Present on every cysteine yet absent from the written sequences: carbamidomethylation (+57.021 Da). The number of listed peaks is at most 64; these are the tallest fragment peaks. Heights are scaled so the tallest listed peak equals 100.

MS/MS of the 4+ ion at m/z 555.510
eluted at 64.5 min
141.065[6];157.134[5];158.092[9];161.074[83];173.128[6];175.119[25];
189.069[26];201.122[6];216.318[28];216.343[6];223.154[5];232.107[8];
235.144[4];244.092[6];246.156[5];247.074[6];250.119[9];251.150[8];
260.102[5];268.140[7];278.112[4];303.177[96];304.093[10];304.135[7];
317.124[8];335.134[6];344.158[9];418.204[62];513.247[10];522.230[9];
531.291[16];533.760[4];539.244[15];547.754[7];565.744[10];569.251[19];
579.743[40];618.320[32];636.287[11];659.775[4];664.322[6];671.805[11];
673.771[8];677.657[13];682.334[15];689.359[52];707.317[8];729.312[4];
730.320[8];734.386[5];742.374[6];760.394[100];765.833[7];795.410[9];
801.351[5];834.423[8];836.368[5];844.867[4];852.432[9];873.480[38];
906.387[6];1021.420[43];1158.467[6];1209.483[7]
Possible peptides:
  GMDQAREEYEHLAASLDGAR (0.99)
PTMs: none
Chemical formula: C91H143N29O34S
Monoisotopic mass: 2218.0073 Da
Source protein: Laminin subunit alpha-5 (LAMA5, A0A3Q1MA79)
Protein positions: 2437-2456
Order not shown by the fragments: G1-M2, Q4-E10
Annotation: y8 760.394, y3 303.177, a2 161.074, y4 418.204, y7 689.359, y9 873.480, y6 618.320, b2 189.069, y1 175.119, y5 531.291, y18 3+ 677.657, b3 304.093, y1-NH3 158.092, internal HL 251.150, b11 2+ 673.771, b12 2+ 730.320, b13 2+ 765.833, b10 1209.483, internal DQ 244.092, internal SL-CO 173.128, internal MD 247.074, internal SL 201.122, y8-H2O 742.374, b14 2+ 801.351, y2 246.156, internal HL-CO 223.154, b15 2+ 844.867

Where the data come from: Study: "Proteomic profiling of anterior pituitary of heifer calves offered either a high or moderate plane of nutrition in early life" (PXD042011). The material is from Bos taurus. Experimental condition: material: anterior pituitary; time: 21 weeks of age. Digestion protease: trypsin. Acquired on Q Exactive HF with HCD.